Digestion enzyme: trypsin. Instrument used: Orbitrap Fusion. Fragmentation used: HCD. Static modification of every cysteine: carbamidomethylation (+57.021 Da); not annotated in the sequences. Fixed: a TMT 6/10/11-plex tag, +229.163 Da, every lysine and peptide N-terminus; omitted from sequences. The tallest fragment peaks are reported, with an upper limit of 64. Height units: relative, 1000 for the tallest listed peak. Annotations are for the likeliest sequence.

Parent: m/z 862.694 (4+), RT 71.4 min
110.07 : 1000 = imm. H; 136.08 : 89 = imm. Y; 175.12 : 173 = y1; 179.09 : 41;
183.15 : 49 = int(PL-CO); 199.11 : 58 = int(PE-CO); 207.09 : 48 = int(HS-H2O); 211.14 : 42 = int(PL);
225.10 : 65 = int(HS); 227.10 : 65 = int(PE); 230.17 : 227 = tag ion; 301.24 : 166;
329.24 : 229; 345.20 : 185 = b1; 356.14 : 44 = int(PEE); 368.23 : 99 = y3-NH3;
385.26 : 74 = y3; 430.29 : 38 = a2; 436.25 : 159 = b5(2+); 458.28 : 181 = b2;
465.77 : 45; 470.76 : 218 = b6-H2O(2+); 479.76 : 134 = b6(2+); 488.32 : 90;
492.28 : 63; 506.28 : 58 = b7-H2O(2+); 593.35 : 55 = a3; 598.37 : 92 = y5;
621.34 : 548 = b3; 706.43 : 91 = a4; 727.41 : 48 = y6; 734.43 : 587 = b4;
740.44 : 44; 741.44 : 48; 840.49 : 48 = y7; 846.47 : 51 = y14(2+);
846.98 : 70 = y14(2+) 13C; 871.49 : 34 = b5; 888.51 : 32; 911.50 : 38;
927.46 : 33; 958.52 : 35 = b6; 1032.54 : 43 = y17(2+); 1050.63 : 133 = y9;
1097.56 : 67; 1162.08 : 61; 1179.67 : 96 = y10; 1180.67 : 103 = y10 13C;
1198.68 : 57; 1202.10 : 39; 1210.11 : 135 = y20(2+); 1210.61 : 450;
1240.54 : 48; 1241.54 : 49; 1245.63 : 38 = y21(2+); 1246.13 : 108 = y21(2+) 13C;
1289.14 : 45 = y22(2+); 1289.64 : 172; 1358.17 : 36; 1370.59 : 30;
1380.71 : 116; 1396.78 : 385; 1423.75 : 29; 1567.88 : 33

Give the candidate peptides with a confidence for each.
DIYIHSAPEENEELRQDEPLLENVPIR (almost certain)

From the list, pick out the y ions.
y1, y3, y5, y6, y7, y9, y10, y14, y17, y20, y21 and y22.

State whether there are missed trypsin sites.
The count is 1, after R15.